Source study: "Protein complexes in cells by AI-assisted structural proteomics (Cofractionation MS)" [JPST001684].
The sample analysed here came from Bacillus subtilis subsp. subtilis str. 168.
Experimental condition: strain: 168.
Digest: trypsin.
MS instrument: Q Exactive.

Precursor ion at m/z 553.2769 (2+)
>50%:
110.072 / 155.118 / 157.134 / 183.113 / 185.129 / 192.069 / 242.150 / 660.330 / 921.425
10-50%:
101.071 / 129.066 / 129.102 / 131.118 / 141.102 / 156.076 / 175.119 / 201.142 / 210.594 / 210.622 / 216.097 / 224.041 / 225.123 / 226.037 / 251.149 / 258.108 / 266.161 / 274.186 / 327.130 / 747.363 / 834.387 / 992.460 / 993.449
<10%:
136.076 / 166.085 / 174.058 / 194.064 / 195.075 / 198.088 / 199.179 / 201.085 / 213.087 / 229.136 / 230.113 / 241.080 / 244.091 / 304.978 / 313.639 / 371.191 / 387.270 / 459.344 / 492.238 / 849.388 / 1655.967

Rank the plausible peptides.
IASSSPAMWR (confidence 0.99)

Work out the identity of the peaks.
a2	157.134
y1	175.119
b2	185.129
y3	492.238
y5	660.330
y6	747.363
y7	834.387
y8	921.425
y9	992.460

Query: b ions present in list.
b2.

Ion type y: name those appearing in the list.
y1, y3, y5, y6, y7, y8 and y9.